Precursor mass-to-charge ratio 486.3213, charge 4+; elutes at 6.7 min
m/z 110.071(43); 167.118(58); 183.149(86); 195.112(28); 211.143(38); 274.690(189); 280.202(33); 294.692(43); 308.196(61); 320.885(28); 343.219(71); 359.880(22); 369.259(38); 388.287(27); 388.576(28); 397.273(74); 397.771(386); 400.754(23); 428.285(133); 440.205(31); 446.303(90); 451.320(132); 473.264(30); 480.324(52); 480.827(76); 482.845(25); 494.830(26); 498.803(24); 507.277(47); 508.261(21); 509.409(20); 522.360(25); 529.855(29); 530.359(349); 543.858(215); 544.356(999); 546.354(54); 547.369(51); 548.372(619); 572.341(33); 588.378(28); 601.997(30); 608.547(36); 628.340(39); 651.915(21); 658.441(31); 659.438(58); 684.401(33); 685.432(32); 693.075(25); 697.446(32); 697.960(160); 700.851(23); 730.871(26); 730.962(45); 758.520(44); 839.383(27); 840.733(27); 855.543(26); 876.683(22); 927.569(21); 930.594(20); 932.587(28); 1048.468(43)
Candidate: (tmtpro)-K(tmtpro)GPPVPPLPK(tmtpro)
Est. probability: 0.99
Calculated monoisotopic mass: 1941.2597 Da
Intensity explained: 66%
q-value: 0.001
Source protein: Amphiphysin (AMPH, P49418)
Residues: 299-308
Order not shown by the fragments: P7-L8
Fragment annotation: [(451.320, "y1"), (548.372, "y2"), (274.690, "y2 2+"), (758.520, "y4"), (428.285, "y5 2+"), (369.259, "b1 2+"), (397.771, "b2 2+"), (446.303, "b3 2+"), (494.830, "b4 2+"), (544.356, "b5 2+"), (697.960, "b8 2+"), (530.359, "y2-H2O"), (167.118, "int. PP-CO"), (183.149, "int. PL-CO"), (195.112, "int. PP"), (211.143, "int. PL"), (308.196, "int. PPL")]

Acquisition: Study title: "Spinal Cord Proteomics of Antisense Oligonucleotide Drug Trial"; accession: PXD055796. Sample: Homo sapiens. The sample: run type: fraction series; material: spinal cord tissue; extract: high-pH reversed-phase peptide fraction; fraction: 43. Digested with trypsin. Mass spectrometer Orbitrap Astral, fragmentation HCD.